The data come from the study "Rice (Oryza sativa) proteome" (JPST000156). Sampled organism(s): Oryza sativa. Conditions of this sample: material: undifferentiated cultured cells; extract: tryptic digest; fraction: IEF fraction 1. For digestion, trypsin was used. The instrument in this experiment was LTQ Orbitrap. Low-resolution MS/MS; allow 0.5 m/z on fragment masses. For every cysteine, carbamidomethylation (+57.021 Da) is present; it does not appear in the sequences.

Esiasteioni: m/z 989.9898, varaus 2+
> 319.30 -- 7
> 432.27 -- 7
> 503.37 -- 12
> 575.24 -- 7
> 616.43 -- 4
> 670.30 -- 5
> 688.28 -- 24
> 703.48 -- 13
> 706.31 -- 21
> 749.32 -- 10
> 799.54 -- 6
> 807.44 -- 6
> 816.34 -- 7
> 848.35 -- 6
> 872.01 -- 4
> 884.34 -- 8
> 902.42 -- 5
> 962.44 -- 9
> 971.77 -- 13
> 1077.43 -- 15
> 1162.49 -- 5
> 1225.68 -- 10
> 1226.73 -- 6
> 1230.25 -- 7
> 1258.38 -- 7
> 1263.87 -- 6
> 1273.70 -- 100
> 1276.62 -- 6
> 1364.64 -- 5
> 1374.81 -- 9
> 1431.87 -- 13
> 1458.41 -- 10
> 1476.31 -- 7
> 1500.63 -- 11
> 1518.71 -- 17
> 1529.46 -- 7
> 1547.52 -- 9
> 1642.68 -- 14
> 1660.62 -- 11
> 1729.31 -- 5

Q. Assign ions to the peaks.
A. 319.30 y3+, 432.27 y4+, 503.37 y5+, 616.43 y6+, 703.48 y7+, 962.44 y9+, 1077.43 y10+, 1273.70 y12+, 1374.81 y13+, 1431.87 y14+, 1518.71 y15+, 816.34 y16++, 706.31 b7+, 902.42 b9+, 1276.62 b12+, 1547.52 b15+, 1660.62 b16+, 1500.63 y15-H2O+, 807.44 y16-H2O++, 872.01 y17-H2O++, 688.28 b7-H2O+, 884.34 b9-H2O+, 1258.38 b12-H2O+, 1642.68 b16-H2O+

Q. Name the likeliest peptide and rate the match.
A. AFEISGTPVDCVSLALSGR
Match probability: 99%

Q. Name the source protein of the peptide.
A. Survival protein SurE-like phosphatase/nucleotidase domain-containing protein (OsJ_03208, A2ZX36), residues 130 to 148 (other genes whose proteins hold it: 1).

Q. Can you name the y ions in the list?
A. y3, y4, y5, y6, y7, y9, y10, y12, y13, y14, y15 and y16.

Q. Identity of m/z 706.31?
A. Identity of m/z 706.31: b7+ - the first 7 residues (AFEISGT), charge 1+.